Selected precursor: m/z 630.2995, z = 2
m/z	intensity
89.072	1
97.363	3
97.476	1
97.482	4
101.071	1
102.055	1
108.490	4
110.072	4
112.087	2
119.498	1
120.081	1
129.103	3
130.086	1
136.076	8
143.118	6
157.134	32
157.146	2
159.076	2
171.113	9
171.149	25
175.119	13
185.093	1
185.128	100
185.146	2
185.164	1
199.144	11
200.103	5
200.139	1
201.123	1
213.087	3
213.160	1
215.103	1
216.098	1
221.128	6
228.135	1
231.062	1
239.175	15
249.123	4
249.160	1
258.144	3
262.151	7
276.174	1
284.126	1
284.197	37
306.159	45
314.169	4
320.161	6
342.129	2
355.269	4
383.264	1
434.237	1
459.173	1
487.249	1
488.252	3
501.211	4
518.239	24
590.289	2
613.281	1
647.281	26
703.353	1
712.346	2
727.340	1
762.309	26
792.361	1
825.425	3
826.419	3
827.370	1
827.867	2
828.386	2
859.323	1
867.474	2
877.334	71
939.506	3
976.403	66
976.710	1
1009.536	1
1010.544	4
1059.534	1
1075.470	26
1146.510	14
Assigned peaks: 102.055 is immonium E, 112.087 is immonium R-NH3, 143.118 is AV-CO internal, 157.134 is a2, 171.113 is AV internal, 171.149 is VV-CO internal, 175.119 is y1, 185.093 is PD-CO internal, 185.128 is b2, 199.144 is VV internal, 213.087 is PD internal, 215.103 is VD internal, 231.062 is DD internal, 284.197 is b3, 306.159 is y2, 314.169 is VVD internal, 342.129 is DEP internal, 355.269 is a4, 383.264 is b4, 459.173 is VDDE internal, 501.211 is y4-NH3, 518.239 is y4, 647.281 is y5, 762.309 is y6, 859.323 is y7-H2O, 877.334 is y7, 976.403 is y8, 1075.470 is y9, 1146.510 is y10
Candidate: IAVVDDEPDMR [near certain, 99%]
Formula: C52H86N14O20S | Intensity explained: 81% | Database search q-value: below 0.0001 | From protein: Two component, sigma54 specific, transcriptional regulator, Fis family (Pden_2964, A1B6A4) | Residues: 7-17

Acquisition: Sample species: Paracoccus denitrificans SD1. Recorded for this sample: material: cells. Digestion enzyme: trypsin. Acquisition: HCD on Orbitrap Exploris 480.